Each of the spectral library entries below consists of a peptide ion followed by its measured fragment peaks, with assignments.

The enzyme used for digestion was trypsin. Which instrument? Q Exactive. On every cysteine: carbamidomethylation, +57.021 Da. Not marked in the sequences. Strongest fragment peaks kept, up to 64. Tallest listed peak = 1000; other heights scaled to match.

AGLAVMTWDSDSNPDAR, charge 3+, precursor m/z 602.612
101.072:50 [a2]|110.072:61|120.081:350|129.067:115 [b2]|129.103:136|132.081:120|
136.076:103|143.118:151 [internal GL-CO]|147.113:61|155.082:60|157.061:45|157.134:54 [internal LA-CO]|
159.092:665 [imm(W)]|160.079:67|170.061:69|171.113:136 [internal GL]|175.072:47 [internal DS-CO]|175.087:46|
175.120:193 [y1]|183.113:46|185.056:50 [internal DS-H2O]|185.129:46 [internal LA]|187.087:136|187.144:46|
197.129:73|202.083:46 [internal SN]|203.066:53 [internal DS]|205.100:41 [internal MT-CO]|207.100:89|213.087:75 [internal PD]|
217.098:67|233.095:77 [internal MT]|234.125:381|242.150:408 [b3]|246.157:1000 [y2]|259.123:347|
260.140:106 [internal TW-CO]|262.119:148|268.166:62|285.087:69|285.192:71 [a4]|288.134:91 [internal TW]|
299.171:49|313.188:204 [b4]|315.177:85|361.184:64 [y3]|375.204:69|384.262:91|
441.209:96 [y4-NH3]|458.237:506 [y4]|464.263:144|538.226:42|572.276:129 [y5]|579.289:54|
659.312:302 [y6]|691.325:44|774.337:71 [y7]|775.423:146|819.387:56|832.433:426|
861.367:194 [y8]|945.521:209|976.400:251 [y9]|1162.473:50 [y10]
Match confidence: 0.99

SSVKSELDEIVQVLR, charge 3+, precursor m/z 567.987
101.071:26 [imm(Q)]|102.056:204 [imm(E)]|104.053:17|110.072:98|116.071:19|117.103:49|
120.081:183|129.066:56|129.103:348|130.086:31|136.076:35|147.077:72 [a2]|
147.113:46|158.093:60 [y1-NH3]|175.072:64 [b2]|175.120:390 [y1]|185.166:56 [internal IV-CO]|197.128:22|
200.140:37 [internal VQ-CO]|201.122:17 [internal LD-CO]|211.109:27|213.160:38 [internal IV]|215.139:49|217.082:87 [internal SE]|
228.135:243 [internal VQ]|228.171:68 [internal VK]|229.119:25 [internal LD]|245.077:71 [internal DE]|249.163:31|251.149:22|
256.129:74 [b3-H2O]|271.178:134 [y2-NH3]|288.204:125 [y2]|327.205:33 [internal VQV]|340.150:17 [internal ELD-H2O]|341.218:28 [internal IVQ]|
358.161:31 [internal ELD]|370.243:27 [y3-NH3]|387.272:281 [y3]|440.247:17|444.000:19|444.051:21|
444.179:18|451.230:63|456.291:44|489.264:24 [b5]|497.320:75 [y4-H2O]|498.305:152 [y4-NH3]|
515.331:718 [y4]|555.276:27|573.288:72|600.296:21 [b6-H2O]|614.399:1000 [y5]|618.309:68 [b6]|
619.321:23|684.321:30|702.327:91|727.477:123 [y6]|731.397:40 [b7]|846.423:85 [b8]|
856.534:25 [y7]|957.444:23 [b9-H2O]|975.460:174 [b9]|1244.244:26
Match confidence: 0.99

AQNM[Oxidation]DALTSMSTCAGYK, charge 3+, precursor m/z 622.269
102.055:228|104.054:601 [imm(M)]|110.072:245|112.093:96|112.100:82|120.081:125|
129.102:600 [y1-H2O]|130.086:489 [y1-NH3]|133.043:98 [imm(C(cam))]|136.076:667 [imm(Y)]|143.082:421|147.077:264 [y2-NH3++]|
147.113:765 [y1]|157.134:141|158.092:121|171.077:172 [internal TS-H2O]|171.149:117|175.072:126|
175.119:93|183.077:119 [b2-NH3]|186.087:304|189.088:139 [internal TS]|191.085:130|200.103:314 [b2]|
233.132:281|246.181:334|256.129:194|261.126:104|262.085:215 [internal NM[Oxidation]]|289.092:86|
289.118:87|300.156:369 [internal DAL]|310.176:161 [y2]|324.126:97|332.158:94|345.249:248|
360.150:172|367.198:370 [y3]|377.110:100 [internal NM[Oxidation]D]|399.224:228|438.234:284 [y4]|448.148:196 [internal NM[Oxidation]DA]|
458.336:127|498.289:82|559.184:102 [b5-NH3]|576.209:149 [b5]|598.264:366 [y5]|630.228:106|
644.398:564|647.243:390 [b6]|699.312:249 [y6]|757.484:674|786.347:1000 [y7]|788.342:136|
820.456:82|872.436:190|886.523:480|917.389:110 [y8]|957.563:127|983.503:173|
1004.403:185|1071.594:123|1142.168:92|1602.711:106
Match confidence: 0.99

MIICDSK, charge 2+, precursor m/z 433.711
101.070:89|102.056:70|104.054:408 [imm(M)]|110.072:215|116.071:385|119.050:56|
120.082:320|123.044:87|129.103:888 [y1-H2O]|130.087:339 [y1-NH3]|133.043:125 [imm(C(cam))]|136.076:688|
141.103:118|143.082:190|145.097:153|147.113:469 [y1]|159.092:74|161.092:173|
165.055:356|170.060:138|171.113:86|172.116:696|175.120:186|181.097:170|
182.082:263|183.113:81|186.124:192|189.087:115|199.109:132|199.180:50|
201.124:528|213.087:105|215.139:64|217.138:1000 [a2]|227.175:35|234.146:488 [y2]|
245.131:113 [b2]|248.161:98|254.661:41|261.228:119|274.123:47|276.066:151|
290.081:89|294.182:102|295.167:54|310.176:87|312.192:51|315.178:95|
319.183:43|331.162:35 [y3-H2O]|349.172:182 [y3]|363.097:106 [internal CDS]|373.120:74|389.148:80 [internal ICD]|
391.130:49|431.262:102|451.265:43|491.194:47 [y4-H2O]|493.265:98|497.309:45|
509.204:402 [y4]|572.304:40|622.290:295 [y5]|636.299:83
Match confidence: 0.99

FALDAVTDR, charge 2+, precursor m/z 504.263
101.071:15|102.055:72|110.072:58|119.082:89|120.081:1000 [imm(F)]|129.103:125|
130.086:99|147.113:123|153.066:15|157.133:34|175.119:172 [y1]|187.144:116|
191.118:316 [a2]|197.129:31|201.123:36 [internal VT]|209.093:15|215.139:239|217.134:220|
219.113:233 [b2]|219.149:15|221.103:34|226.118:49|227.048:26|229.118:57 [internal LD]|
243.133:68|244.130:24|262.085:25|262.140:245|267.110:27|273.117:15 [y2-NH3]|
285.101:29|300.155:51 [internal ALD]|330.165:19|338.113:30|350.144:20|374.166:55 [y3-NH3]|
375.223:88|391.194:58 [y3]|397.652:57|462.267:21|476.271:199|489.254:60|
490.261:95 [y4]|518.187:17|519.290:378|546.179:21|561.299:322 [y5]|574.175:24|
589.355:112|657.216:16|666.357:364|675.222:63|676.325:366 [y6]|688.423:21|
730.284:16|745.392:44|758.284:42|763.406:659|789.410:353 [y7]|822.290:42|
860.442:172 [y8]|921.355:20|946.528:14|1003.526:24
Match confidence: 0.99